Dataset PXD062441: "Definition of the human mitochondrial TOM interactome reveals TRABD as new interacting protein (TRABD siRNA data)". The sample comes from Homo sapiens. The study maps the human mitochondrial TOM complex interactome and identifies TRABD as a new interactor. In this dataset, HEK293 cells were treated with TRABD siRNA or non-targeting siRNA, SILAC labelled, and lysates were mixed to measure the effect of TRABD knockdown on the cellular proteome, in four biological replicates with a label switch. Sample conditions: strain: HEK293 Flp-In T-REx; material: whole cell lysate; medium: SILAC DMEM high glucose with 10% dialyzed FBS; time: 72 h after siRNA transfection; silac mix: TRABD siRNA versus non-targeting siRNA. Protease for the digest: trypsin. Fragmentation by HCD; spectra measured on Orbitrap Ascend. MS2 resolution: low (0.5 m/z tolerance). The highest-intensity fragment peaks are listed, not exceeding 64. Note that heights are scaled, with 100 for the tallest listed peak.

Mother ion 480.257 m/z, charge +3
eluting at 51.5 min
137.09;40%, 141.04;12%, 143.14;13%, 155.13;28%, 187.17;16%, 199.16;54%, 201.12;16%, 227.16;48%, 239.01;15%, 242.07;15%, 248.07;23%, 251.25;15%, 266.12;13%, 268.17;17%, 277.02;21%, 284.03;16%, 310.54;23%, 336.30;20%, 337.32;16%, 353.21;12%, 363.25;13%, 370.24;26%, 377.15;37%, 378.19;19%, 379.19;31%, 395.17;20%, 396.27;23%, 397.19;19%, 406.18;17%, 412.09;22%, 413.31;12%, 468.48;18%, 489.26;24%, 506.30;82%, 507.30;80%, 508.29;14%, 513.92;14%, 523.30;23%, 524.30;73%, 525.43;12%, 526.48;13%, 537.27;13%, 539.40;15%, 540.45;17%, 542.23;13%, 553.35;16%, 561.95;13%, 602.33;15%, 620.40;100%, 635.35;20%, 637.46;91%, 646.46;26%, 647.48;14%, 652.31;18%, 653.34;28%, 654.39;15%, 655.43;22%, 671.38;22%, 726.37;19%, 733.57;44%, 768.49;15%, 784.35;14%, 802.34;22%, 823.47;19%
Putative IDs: {"EK[Label:13C(6)15N(2)]FEEMIQQIK[Label:13C(6)15N(2)]": "near certain, 99%"}
Mods: a heavy SILAC label on K2 and a heavy SILAC label on K11; Elemental formula: C51[13C]12H103N11[15N]4O20S; Share of listed intensity explained: 34%; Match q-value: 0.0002; From protein: T-complex protein 1 subunit epsilon (CCT5, P48643); Taxon: Homo sapiens; Order taken from the database: F3-E4
Peak assignments: 155.13 is y1 +K[Label:13C(6)15N(2)], 268.17 is y2 +I, 396.27 is y3 +Q, 524.30 is y4 +Q, 637.46 is y5 +I, 768.49 is y6 +M, 655.43 is y10(2+), 266.12 is b2 +EK[Label:13C(6)15N(2)], 542.23 is b4 +FE, 671.38 is b5 +E, 336.30 is b5(2+), 802.34 is b6 +M, 137.09 is y1-H2O, 506.30 is y4-H2O, 653.34 is b5-H2O, 784.35 is b6-H2O, 525.43 is y4+i, 654.39 is b5-H2O+i